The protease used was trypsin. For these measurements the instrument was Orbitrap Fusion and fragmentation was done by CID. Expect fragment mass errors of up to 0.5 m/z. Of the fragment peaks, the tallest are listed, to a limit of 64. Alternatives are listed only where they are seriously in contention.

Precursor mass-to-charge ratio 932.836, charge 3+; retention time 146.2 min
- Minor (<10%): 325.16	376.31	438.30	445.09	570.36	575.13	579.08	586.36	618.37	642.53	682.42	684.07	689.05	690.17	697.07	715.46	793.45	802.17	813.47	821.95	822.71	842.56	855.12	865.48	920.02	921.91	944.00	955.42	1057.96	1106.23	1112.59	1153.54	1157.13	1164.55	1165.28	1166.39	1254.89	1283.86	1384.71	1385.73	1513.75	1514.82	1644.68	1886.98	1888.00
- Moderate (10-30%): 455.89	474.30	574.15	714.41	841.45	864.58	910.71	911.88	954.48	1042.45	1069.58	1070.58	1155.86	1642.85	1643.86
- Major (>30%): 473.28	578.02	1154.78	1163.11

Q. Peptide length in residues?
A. The peptide is 21 residues long.

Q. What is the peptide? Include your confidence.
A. {"(+229.16)-ESQPGILDPSMEEPFPVQIPK(+229.16)": "99%"}

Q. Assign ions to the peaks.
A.
| m/z | ion |
|---|---|
| 376.31 | y1 |
| 473.28 | y2 |
| 586.36 | y3 |
| 714.41 | y4 |
| 910.71 | y6 |
| 455.89 | y6^2 |
| 1154.78 | y8 |
| 578.02 | y8^2 |
| 1283.86 | y9 |
| 642.53 | y9^2 |
| 864.58 | y13^2 |
| 921.91 | y14^2 |
| 1112.59 | y18^2 |
| 574.15 | b3 |
| 841.45 | b6 |
| 954.48 | b7 |
| 1069.58 | b8 |
| 1384.71 | b11 |
| 1513.75 | b12 |
| 1642.85 | b13 |
| 821.95 | b13^2 |
| 1886.98 | b15 |
| 944.00 | b15^2 |
| 1042.45 | b17^2 |
| 1106.23 | b18^2 |
| 618.37 | b10-H2O^2 |
| 1153.54 | b19-H2O^2 |
| 474.30 | y2+i |
| 575.13 | b3+i |
| 715.46 | y4+i |
| 842.56 | b6+i |
| 911.88 | y6+i |
| 1070.58 | b8+i |
| 1155.86 | y8+i |
| 1385.73 | b11+i |
| 1514.82 | b12+i |
| 1643.86 | b13+i |